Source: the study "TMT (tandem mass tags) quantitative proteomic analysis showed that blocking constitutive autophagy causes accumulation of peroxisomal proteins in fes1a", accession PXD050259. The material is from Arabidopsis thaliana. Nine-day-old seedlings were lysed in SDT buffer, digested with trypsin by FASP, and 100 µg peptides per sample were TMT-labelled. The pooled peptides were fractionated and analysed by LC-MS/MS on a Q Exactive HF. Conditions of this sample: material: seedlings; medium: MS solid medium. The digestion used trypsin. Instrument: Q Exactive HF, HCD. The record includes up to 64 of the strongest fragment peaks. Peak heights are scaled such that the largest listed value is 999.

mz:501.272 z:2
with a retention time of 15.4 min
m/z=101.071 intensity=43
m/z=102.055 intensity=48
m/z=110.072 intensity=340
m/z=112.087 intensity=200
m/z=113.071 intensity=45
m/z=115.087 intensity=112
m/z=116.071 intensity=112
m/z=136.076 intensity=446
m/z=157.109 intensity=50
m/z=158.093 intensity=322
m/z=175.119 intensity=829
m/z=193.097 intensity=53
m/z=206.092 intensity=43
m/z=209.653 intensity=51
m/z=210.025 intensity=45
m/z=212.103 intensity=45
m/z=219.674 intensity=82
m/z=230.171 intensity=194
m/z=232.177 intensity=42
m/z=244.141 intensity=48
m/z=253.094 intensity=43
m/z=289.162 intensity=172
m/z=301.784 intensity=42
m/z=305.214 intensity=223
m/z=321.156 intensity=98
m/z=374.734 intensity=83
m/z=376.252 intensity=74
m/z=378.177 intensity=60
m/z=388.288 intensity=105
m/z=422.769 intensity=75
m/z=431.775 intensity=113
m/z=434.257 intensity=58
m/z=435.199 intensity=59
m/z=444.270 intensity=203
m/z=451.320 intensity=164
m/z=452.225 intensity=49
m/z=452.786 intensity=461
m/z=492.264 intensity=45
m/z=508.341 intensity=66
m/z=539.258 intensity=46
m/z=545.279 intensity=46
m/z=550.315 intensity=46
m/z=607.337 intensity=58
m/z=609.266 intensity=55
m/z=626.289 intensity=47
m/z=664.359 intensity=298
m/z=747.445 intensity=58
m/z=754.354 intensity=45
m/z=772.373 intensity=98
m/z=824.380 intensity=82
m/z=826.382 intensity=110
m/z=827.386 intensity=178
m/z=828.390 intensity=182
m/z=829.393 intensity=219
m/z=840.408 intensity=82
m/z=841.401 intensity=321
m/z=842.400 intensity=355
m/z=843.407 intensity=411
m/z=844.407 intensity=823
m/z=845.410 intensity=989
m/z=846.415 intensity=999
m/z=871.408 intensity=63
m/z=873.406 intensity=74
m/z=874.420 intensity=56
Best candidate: (tmtpro)-ASSGGYR
Confidence: 0.99
Modified residues: a TMTpro tag on the N-terminus
Calculated mass: 1000.5262 Da
Matched intensity: 27%
Bond coverage: 6 of 6
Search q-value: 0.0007
Residues the ladder does not order: none
Interpreted peaks: y1 175.119, y4 452.225, y5 539.258, y6 626.289, b1 376.252, b3 550.315, b4 607.337, b5 664.359, y1-H2O 157.109, y1-NH3 158.093, y2-NH3 321.156, y3-NH3 378.177, y4-NH3 435.199, y6-NH3 609.266, precursor-H2O(2+) 492.264, imm R-NH3 112.087, imm Y 136.076, intact tag 305.214